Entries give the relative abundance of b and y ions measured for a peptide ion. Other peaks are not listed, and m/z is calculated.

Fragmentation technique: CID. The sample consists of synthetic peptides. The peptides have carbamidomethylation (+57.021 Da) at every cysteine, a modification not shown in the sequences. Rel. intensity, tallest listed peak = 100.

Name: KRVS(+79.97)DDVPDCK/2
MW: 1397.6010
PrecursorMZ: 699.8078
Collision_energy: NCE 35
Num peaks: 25
285.203 5 b(2)
307.143 86 y(2)
309.649 2 y(5) 2+
384.272 4 b(3)
391.166 9 b(6) 2+
422.170 5 y(3)
489.226 3 b(8) 2+
508.176 2 y(8) 2+
519.223 100 y(4)
551.270 5 b(4)
557.710 3 y(9) 2+
618.292 95 y(5)
626.755 16 b(10) 2+
635.760 35 y(10) 2+
666.297 51 b(5)
733.319 26 y(6)
781.324 47 b(6)
848.345 8 y(7)
880.392 75 b(7)
977.445 2 b(8)
1015.344 3 y(8)
1092.472 51 b(9)
1114.412 3 y(9)
1252.503 2 b(10)
1270.513 5 y(10)

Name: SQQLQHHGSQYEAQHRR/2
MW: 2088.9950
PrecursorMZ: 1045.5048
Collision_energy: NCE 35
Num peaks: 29
457.241 10 b(4)
502.239 8 b(9) 2+
585.299 4 b(5)
596.338 4 y(4)
616.300 6 y(10) 2+
667.375 31 y(5)
684.829 8 y(11) 2+
722.358 60 b(6)
753.359 10 y(12) 2+
817.388 19 y(13) 2+
859.417 60 b(7)
873.930 6 y(14) 2+
916.438 21 b(8)
937.959 33 y(15) 2+
958.449 100 b(16) 2+
959.481 12 y(7)
1001.989 6 y(16) 2+
1087.539 8 y(8)
1131.529 15 b(10)
1231.593 21 y(10)
1294.592 12 b(11)
1368.652 21 y(11)
1423.635 79 b(12)
1494.672 17 b(13)
1505.710 4 y(12)
1622.731 13 b(14)
1759.790 21 b(15)
1874.912 12 y(15)
1915.891 58 b(16)

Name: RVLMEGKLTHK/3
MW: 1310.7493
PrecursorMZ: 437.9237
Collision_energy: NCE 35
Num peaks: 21
147.113 10 y(1)
249.655 2 y(4) 2+
313.703 4 y(5) 2+
315.176 2 b(5) 2+
342.214 58 y(6) 2+
343.686 8 b(6) 2+
369.261 15 b(3)
385.219 8 y(3)
406.735 10 y(7) 2+
407.734 4 b(7) 2+
464.276 4 b(8) 2+
498.303 21 y(4)
500.301 21 b(4)
514.800 6 b(9) 2+
528.797 4 y(9) 2+
583.329 100 b(10) 2+
626.398 6 y(5)
629.344 69 b(5)
683.420 4 y(6)
686.365 15 b(6)
814.460 4 b(7)

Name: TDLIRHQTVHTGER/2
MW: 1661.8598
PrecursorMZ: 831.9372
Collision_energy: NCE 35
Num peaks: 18
330.166 2 b(3)
361.183 2 y(3)
462.231 1 y(4)
532.796 2 b(9) 2+
599.290 8 y(5)
610.816 1 y(10) 2+
667.358 1 y(11) 2+
698.358 3 y(6)
723.900 100 y(12) 2+
736.410 2 b(6)
744.881 3 b(13) 2+
781.413 2 y(13) 2+
799.406 4 y(7)
864.469 2 b(7)
927.464 4 y(8)
1064.523 19 y(9)
1201.644 2 b(10)
1488.755 6 b(13)

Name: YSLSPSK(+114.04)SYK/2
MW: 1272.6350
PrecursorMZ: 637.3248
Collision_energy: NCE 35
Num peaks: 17
251.103 8 b(2)
310.176 2 y(2)
364.187 2 b(3)
397.208 5 y(3)
412.219 23 y(6) 2+
451.219 16 b(4)
455.735 7 y(7) 2+
512.277 33 y(8) 2+
555.793 11 y(9) 2+
726.378 4 y(5)
823.431 100 y(6)
877.441 4 b(7)
910.463 61 y(7)
964.473 1 b(8)
1023.547 14 y(8)
1110.579 3 y(9)
1127.537 3 b(9)

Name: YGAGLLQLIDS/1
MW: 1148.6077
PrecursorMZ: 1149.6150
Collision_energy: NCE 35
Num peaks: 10
462.235 3 b(5)
575.319 15 b(6)
688.388 14 y(6)
703.377 22 b(7)
801.472 11 y(7)
816.461 62 b(8)
858.493 4 y(8)
929.545 100 b(9)
986.552 1 y(10)
1044.572 82 b(10)

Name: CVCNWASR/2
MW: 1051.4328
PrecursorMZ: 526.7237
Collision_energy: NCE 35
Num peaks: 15
175.119 4 y(1)
260.106 26 b(2)
262.151 15 y(2)
333.188 27 y(3)
397.174 6 y(6) 2+
420.137 14 b(3)
446.708 3 y(7) 2+
519.267 20 y(4)
534.180 2 b(4)
633.310 27 y(5)
720.259 10 b(5)
791.296 4 b(6)
793.341 100 y(6)
878.328 3 b(7)
892.409 2 y(7)

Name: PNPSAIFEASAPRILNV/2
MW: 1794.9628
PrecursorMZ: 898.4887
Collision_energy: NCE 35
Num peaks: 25
467.225 8 b(5)
535.304 1 y(10) 2+
580.309 22 b(6)
608.838 1 y(11) 2+
669.844 6 b(13) 2+
711.451 100 y(6)
726.386 3 b(14) 2+
727.377 10 b(7)
782.488 74 y(7)
792.941 62 y(15) 2+
839.949 26 b(16) 2+
849.962 4 y(16) 2+
856.420 20 b(8)
869.520 43 y(8)
927.457 5 b(9)
940.557 37 y(9)
1014.489 24 b(10)
1069.600 26 y(10)
1085.526 18 b(11)
1216.668 50 y(11)
1329.753 20 y(12)
1338.680 5 b(13)
1400.790 7 y(13)
1487.822 2 y(14)
1584.874 13 y(15)

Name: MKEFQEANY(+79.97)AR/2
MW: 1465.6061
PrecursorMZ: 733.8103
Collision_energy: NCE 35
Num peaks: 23
246.156 5 y(2)
260.143 18 b(2)
389.185 33 b(3)
397.181 1 b(6) 2+
489.186 20 y(3)
536.254 18 b(4)
539.721 2 y(8) 2+
603.229 38 y(4)
604.243 6 y(9) 2+
611.236 3 b(9) 2+
646.755 4 b(10) 2+
664.312 21 b(5)
668.290 48 y(10) 2+
674.266 83 y(5)
793.355 23 b(6)
803.308 40 y(6)
864.392 15 b(7)
978.435 9 b(8)
1078.435 100 y(8)
1207.478 51 y(9)
1221.465 8 b(9)
1292.502 11 b(10)
1335.573 2 y(10)

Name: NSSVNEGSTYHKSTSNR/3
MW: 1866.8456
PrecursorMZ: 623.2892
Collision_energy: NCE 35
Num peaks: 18
202.082 5 b(2)
289.114 1 b(3)
346.688 1 y(6) 2+
415.217 3 y(7) 2+
477.242 1 y(4)
496.749 3 y(8) 2+
547.273 5 y(9) 2+
564.274 7 y(5)
588.749 8 b(11) 2+
590.789 5 y(10) 2+
652.797 1 b(12) 2+
683.821 15 y(12) 2+
692.369 2 y(6)
740.842 97 y(13) 2+
790.353 52 b(15) 2+
829.427 1 y(7)
833.893 100 y(15) 2+
877.409 9 y(16) 2+